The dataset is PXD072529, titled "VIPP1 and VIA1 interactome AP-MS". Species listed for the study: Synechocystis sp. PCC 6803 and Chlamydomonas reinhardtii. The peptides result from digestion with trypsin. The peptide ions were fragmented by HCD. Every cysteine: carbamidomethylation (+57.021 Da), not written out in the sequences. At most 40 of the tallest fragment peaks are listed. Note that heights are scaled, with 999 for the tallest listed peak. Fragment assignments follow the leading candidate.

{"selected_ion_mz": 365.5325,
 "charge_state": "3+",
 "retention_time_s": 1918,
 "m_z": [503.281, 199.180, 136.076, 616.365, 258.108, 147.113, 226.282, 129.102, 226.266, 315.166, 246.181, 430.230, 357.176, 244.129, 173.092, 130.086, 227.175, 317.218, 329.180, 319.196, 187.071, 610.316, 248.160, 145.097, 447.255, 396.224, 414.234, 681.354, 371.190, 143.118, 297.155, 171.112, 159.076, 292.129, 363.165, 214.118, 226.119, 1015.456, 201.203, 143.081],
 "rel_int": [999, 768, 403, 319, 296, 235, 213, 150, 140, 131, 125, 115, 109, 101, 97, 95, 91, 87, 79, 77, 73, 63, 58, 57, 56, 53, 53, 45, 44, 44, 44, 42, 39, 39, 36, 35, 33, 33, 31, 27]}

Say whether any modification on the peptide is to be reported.
No modifications to list.

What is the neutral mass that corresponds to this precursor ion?
1093.576 Da, obtained as 3 × (m/z − 1.00728).

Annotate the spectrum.
147.113 is y1+ | 248.160 is y2+ | 319.196 is y3+ | 447.255 is y4+ | 610.316 is y5+ | 681.354 is y6+ | 173.092 is b2+ | 244.129 is b3+ | 315.166 is b4+ | 414.234 is b5+ | 129.102 is y1-H2O+ | 130.086 is y1-NH3+ | 430.230 is y4-NH3+ | 226.119 is b3-H2O+ | 297.155 is b4-H2O+ | 396.224 is b5-H2O+ | 145.097 is a2+ | 214.118 is int(AAA) | 363.165 is int(AYQ) | 136.076 is immonium Y

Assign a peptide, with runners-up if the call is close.
* TAAAVAYQATK [confident]

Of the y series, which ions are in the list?
y1, y2, y3, y4, y5 and y6.

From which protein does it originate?
TROVE domain-containing protein (CHLRE_17g726850v5, A0A2K3CQP7, Chlamydomonas reinhardtii), residues 249 to 259 (other genes whose proteins hold it: 1).

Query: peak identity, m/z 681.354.
The annotation at m/z 681.354 is y6+, which stands for the last 6 residues (AYQATK), charge 1+.

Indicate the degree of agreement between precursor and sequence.
Error in ppm: -1.0 (calculated m/z 365.5329).